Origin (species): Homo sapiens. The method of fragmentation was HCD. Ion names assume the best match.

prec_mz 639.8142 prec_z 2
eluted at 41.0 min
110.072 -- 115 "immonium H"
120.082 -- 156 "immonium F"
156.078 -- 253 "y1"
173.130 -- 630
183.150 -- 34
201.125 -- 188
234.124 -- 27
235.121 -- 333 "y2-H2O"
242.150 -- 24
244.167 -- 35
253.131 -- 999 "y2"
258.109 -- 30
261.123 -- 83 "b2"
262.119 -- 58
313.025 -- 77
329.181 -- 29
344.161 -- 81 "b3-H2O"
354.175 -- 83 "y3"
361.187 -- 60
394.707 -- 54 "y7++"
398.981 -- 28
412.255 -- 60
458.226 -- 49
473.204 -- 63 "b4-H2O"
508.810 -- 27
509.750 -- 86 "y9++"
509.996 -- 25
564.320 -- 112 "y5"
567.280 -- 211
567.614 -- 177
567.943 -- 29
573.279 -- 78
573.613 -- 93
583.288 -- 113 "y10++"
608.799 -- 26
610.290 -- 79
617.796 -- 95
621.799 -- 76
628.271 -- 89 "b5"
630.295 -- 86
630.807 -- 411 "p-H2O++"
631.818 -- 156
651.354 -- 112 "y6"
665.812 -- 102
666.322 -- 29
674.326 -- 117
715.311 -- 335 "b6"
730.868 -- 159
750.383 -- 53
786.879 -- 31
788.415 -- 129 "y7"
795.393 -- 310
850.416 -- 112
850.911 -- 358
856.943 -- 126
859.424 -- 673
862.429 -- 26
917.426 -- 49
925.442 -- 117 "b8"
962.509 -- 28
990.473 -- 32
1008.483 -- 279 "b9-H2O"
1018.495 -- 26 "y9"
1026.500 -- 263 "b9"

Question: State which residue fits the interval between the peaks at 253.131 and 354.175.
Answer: With a residue mass of 101.048, threonine (T) matches the gap of 101.044.

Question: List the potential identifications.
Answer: (ac)-AFTEHSPLTPH
Estimated probability: 99%
Other candidates: none

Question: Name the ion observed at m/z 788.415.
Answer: Ion y7 is the peak at m/z 788.415: the last 7 residues (HSPLTPH), charge 1+.

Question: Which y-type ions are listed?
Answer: y1, y2, y3, y5, y6, y7, y9 and y10.

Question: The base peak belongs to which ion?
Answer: The peak at m/z 253.131 comes from y2, that is, the last 2 residues (PH), charge 1+.